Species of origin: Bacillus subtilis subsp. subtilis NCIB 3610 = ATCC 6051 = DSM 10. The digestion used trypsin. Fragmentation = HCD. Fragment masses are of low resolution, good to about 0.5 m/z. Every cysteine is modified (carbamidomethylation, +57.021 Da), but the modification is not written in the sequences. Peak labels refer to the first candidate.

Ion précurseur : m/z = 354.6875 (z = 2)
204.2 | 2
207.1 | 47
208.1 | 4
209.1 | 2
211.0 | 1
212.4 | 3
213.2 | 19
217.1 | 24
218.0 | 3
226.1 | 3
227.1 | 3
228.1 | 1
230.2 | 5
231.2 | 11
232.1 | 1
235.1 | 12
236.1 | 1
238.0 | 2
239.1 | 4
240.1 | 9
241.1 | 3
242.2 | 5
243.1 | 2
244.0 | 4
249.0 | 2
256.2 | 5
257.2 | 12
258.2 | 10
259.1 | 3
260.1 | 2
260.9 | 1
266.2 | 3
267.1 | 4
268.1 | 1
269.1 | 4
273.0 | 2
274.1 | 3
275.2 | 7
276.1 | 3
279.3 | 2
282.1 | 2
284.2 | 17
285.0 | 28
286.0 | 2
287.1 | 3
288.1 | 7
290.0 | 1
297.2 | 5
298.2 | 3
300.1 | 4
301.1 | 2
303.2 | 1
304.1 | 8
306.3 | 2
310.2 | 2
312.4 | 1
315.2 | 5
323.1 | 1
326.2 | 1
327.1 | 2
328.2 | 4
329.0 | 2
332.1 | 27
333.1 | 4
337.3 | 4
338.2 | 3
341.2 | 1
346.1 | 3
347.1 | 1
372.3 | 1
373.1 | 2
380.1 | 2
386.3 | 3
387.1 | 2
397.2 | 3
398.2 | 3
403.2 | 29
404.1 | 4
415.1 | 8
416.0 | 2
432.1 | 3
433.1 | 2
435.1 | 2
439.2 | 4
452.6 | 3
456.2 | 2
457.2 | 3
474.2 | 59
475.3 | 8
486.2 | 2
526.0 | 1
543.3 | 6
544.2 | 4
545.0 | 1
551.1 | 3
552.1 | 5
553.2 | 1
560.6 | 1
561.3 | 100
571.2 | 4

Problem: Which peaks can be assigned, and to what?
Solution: 275.2 -> y2 +QK, 332.1 -> y3 +G, 403.2 -> y4 +A, 474.2 -> y5 +A, 561.3 -> y6 +S, 235.1 -> b2 +FS, 257.2 -> y2-H2O, 543.3 -> y6-H2O, 217.1 -> b2-H2O, 288.1 -> b3-H2O, 207.1 -> a2, 404.1 -> y4 isotope, 475.3 -> y5 isotope

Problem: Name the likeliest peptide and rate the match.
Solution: FSAAGQK - fairly confident, 95%

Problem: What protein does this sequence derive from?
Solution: Uncharacterized acyl--CoA ligase YtcI (ytcI, C0SPB0), residues 22 to 28.

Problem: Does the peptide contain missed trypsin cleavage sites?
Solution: Zero missed sites.

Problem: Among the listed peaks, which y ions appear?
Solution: y2, y3, y4, y5 and y6.